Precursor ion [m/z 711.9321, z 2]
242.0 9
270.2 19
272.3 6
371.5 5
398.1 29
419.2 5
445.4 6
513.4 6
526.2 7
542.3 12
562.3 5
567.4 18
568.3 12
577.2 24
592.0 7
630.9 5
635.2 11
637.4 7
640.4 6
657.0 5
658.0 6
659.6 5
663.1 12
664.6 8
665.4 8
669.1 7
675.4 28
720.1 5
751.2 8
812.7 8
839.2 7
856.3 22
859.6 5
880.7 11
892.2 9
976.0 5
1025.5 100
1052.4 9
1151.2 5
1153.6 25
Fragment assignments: 242.0 is a2, 270.2 is b2, 272.3 is y2, 398.1 is b3, 513.4 is y9(2+), 567.4 is y5, 577.2 is y10(2+), 839.2 is b7-NH3, 856.3 is b7, 1025.5 is y9, 1052.4 is b9, 1153.6 is y10
Best candidate: [Carbamidomethyl]-VLQPTIFPVVPR - low, 40%

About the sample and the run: The sample was obtained from Mus musculus. Sample conditions: material: heart ventricle lysate. Proteolytic enzyme: trypsin. Fragmentation: CID; instrument: LTQ Orbitrap Discovery. Low-resolution MS/MS; allow 0.5 m/z on fragment masses.